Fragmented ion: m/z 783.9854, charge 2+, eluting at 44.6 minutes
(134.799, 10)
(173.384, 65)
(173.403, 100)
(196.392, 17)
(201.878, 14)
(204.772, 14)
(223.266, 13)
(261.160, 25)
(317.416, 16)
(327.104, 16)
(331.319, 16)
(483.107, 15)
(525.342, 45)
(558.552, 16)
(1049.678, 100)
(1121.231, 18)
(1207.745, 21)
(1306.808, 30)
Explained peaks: 1049.678 is y_10, 525.342 is y_10 2+, 1207.745 is y_12 +GT, 1306.808 is y_13 +V, 261.160 is b_2 +FL
Possible peptides: {"FLVGTPPVLQLAALK": "possible, 60%"}

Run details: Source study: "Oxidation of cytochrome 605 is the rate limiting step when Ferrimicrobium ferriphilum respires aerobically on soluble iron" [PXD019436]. Taxon: Ferrimicrobium acidiphilum DSM 19497. Sample conditions: run type: fraction series; strain: DSM 19497; material: cells; fraction: basic reverse phase fraction 08. Enzymatic digestion was performed using trypsin. The instrument in this experiment was Orbitrap Fusion; ions were fragmented by HCD.